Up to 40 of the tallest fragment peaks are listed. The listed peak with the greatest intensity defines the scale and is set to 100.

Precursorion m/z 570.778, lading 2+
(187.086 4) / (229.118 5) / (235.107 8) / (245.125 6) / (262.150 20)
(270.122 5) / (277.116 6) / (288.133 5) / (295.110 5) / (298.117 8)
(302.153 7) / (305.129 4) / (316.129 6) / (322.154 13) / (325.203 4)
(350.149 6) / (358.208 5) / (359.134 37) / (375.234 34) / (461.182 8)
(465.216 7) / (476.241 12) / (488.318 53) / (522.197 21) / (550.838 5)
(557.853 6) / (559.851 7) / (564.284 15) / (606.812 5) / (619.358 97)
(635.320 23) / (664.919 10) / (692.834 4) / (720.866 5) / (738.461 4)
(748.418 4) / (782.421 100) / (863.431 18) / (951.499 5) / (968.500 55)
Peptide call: (carb)-EWYMIISR
Confidence: high
PTMs: carbamylation on the N-terminus; Chemical formula: C52H77N13O14S; Theoretical neutral mass: 1139.5434 Da; Matched intensity: 71%; Bond coverage: 6 of 7
Peak labels:
y6	782.421
y5	619.358
y7	968.500
y4	488.318
b2	359.134
y3	375.234
b3	522.197
y2	262.150
int WY-CO	322.154
y7-NH3++	476.241
y2-NH3	245.125
int WY	350.149
int YM	295.110
y3-NH3	358.208

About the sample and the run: Source organism: Homo sapiens. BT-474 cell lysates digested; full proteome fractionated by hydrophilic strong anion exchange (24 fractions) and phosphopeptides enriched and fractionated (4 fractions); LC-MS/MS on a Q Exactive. The sample: strain: BT-474; material: cultured breast cancer cells; extract: full proteome, hydrophilic strong anion exchange fractionation; fraction: 20. Cleaved with trypsin. Precursor fragmentation: HCD.